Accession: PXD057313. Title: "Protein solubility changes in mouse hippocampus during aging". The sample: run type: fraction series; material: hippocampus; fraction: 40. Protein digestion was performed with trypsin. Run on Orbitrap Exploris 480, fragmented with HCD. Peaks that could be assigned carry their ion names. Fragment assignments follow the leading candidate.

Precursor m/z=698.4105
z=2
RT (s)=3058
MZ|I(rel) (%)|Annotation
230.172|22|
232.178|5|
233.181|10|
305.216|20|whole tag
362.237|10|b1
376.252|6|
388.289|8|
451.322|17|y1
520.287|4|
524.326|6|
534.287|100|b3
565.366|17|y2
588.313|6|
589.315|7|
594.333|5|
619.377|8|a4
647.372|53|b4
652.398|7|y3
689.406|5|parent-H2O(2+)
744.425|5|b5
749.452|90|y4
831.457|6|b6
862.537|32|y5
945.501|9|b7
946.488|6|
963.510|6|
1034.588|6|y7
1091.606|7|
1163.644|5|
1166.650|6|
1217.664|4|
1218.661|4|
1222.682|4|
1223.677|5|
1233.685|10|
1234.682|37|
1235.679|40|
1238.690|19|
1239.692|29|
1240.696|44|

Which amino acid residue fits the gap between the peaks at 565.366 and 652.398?
Observed difference: 87.032. Matching residue: serine (S). Residue mass: 87.032.

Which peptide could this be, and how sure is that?
[TMTpro]-GGDLPSNK[TMTpro]
Probability: 0.99

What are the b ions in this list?
b1, b3, b4, b5, b6 and b7.

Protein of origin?
Neurofascin (Nfasc, Q810U3), residues 284 to 291.

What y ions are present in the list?
y1, y2, y3, y4, y5 and y7.

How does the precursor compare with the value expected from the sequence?
The theoretical value, m/z 698.4080, yields a relative error of +3.6 ppm.